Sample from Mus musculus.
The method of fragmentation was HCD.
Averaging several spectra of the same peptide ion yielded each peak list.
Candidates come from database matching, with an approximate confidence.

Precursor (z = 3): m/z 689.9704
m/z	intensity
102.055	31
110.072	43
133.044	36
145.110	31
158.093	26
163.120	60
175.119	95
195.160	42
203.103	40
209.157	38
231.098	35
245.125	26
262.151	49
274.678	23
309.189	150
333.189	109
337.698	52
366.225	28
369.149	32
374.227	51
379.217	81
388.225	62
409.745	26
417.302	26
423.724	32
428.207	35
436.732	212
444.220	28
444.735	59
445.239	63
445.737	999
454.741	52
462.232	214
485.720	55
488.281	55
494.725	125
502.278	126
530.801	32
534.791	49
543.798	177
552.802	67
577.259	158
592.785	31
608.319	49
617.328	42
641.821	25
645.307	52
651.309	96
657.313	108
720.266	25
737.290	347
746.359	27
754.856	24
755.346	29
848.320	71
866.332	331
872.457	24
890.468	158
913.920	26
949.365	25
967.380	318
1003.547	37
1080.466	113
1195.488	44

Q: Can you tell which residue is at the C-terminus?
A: It is arginine (R).

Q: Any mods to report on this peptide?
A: Yes - an iTRAQ 4-plex tag on the N-terminus, an iTRAQ 4-plex tag on K1, phosphorylation on S3 and carbamidomethylation on C10.

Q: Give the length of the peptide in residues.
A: It contains 15 residues.

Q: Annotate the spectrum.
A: 175.119 [y(1)], 262.151 [y(2)], 333.189 [y(3)], 462.232 [y(4)], 577.259 [y(5)], 737.290 [y(6)], 369.149 [y(6)(2+)], 866.332 [y(7)], 967.380 [y(8)], 1080.466 [y(9)], 1195.488 [y(10)], 209.157 [b(1)(2+)], 274.678 [b(2)(2+)], 494.725 [b(6)(2+)], 158.093 [y(1)-17], 245.125 [y(2)-17], 444.220 [y(4)-18], 720.266 [y(6)-17], 848.320 [y(7)-18], 949.365 [y(8)-18], 309.189 [b(3)-98(2+)], 755.346 [b(4)-17], 337.698 [b(4)-98(2+)], 388.225 [b(5)-98(2+)], 428.207 [b(5)-18(2+)], 890.468 [b(6)-98], 445.737 [b(6)-98(2+)], 485.720 [b(6)-18(2+)], 1003.547 [b(7)-98], 502.278 [b(7)-98(2+)], 552.802 [b(8)-98(2+)], 592.785 [b(8)-18(2+)], 617.328 [b(9)-98(2+)], 754.856 [b(11)-98(2+)], 657.313 [precursor-98(3+)], 203.103 [internal TE-28], 231.098 [internal TE], 102.055 [imm E], 133.044 [imm C(cam)], 145.110 [intact tag]

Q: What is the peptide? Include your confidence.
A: [+144.1021]-K[+144.1021]MS[+79.9663]GTDLTEC[+57.0215]DEASR (prob. 98%)

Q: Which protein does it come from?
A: Regulator of G-protein signaling 3 (Rgs3, Q9DC04), residues 774 to 788.

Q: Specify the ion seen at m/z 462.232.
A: What appears at m/z 462.232 is y(4), namely the last 4 residues (EASR), charge 1+.